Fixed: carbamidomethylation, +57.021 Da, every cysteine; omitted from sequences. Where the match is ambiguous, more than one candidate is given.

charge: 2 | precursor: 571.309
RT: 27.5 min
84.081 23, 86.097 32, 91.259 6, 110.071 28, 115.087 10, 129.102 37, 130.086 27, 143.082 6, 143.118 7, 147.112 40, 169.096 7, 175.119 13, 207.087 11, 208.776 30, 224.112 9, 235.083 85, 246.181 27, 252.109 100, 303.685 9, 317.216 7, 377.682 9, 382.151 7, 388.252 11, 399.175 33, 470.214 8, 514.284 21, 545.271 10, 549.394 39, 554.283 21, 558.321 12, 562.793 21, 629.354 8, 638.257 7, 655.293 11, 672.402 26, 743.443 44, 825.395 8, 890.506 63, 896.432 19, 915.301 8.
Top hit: NHFAGQVAAVK
Probability: 99%
Modified residues: none; Chemical formula: C51H80N16O14; Monoisotopic mass: 1140.6040 Da; Explained intensity: 76%; Bond coverage: 9 of 10; Measured neutral mass: 1140.603 Da; Order not fixed by the main ion series: G5-Q6
Interpreted peaks:
252.109 b2
235.083 b2-NH3
890.506 y9
743.443 y8
147.112 y1
129.102 y1-H2O
399.175 b3
110.071 H immonium
130.086 y1-NH3
246.181 y2
672.402 y7
84.081 K-NH3 immonium
562.793 prec-NH3++
514.284 y10++
896.432 b9
655.293 b6
388.252 y4
115.087 internal AA-CO
224.112 a2
377.682 b7++
470.214 b4
825.395 b8
382.151 b3-NH3
317.216 y3
143.082 internal AA

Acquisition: The sample is from Burkholderia sp. H5.7(2011). Experimental condition: strain: SRS-46; genome: SAMN08567954; material: cells; treatment: untreated (no uranium); dose: 0 µM uranium; time: 1 day; medium: 4 M medium with 0.04% yeast extract. Protease for the digest: trypsin. Tandem mass spectra were obtained on Q Exactive.